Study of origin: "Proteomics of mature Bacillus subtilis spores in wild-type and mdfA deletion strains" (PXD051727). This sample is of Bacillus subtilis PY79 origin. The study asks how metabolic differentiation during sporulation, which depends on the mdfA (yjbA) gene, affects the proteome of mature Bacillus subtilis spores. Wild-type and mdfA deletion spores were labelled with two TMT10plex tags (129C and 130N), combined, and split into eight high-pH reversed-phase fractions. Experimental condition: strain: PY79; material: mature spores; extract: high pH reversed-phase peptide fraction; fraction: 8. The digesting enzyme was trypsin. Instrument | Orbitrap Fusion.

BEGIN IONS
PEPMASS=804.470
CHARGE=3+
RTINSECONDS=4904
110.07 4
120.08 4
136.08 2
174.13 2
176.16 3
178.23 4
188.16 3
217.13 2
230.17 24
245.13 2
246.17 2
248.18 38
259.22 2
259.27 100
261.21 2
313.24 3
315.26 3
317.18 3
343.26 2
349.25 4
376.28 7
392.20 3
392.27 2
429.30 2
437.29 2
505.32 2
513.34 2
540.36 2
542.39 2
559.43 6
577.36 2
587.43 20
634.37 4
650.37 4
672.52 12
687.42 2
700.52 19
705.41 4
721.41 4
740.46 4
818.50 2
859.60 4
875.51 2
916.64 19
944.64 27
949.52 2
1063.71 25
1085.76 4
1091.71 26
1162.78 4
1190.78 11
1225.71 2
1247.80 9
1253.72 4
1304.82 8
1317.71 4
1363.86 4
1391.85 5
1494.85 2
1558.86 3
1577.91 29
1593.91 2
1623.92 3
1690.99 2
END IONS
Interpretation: none found
Precursor neutral mass: 2410.388 Da